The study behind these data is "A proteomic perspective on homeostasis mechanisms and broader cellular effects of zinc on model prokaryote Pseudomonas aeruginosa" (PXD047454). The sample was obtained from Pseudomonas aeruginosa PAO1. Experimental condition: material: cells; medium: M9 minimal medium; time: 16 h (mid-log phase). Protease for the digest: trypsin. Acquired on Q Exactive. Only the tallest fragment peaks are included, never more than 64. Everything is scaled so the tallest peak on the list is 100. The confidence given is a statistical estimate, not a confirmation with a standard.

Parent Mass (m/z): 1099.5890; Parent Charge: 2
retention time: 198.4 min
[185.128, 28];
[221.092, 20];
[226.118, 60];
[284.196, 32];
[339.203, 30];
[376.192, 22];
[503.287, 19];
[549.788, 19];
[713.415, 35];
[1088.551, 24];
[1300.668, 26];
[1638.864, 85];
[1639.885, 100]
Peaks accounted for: 185.128 b2 | 226.118 int. PQ | 284.196 b3 | 339.203 int. PQL | 503.287 y5 | 713.415 y7 | 1088.551 y10 | 1300.668 y12 | 1638.864 y15
Suggested sequence: ALVFEPQLVLMDEPLGALDK (prob. 0.90)
Molecular formula: C101H164N22O30S; Matched intensity: 68%; Cleavages seen: 7 of 19; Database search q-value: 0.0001; Organism: Pseudomonas aeruginosa; Precursor neutral mass: 2197.163 Da; Residues the ladder does not order: A1-L2, F4-E5, P6-L8, V9-L10, M11-E13, P14-L15, G16-K20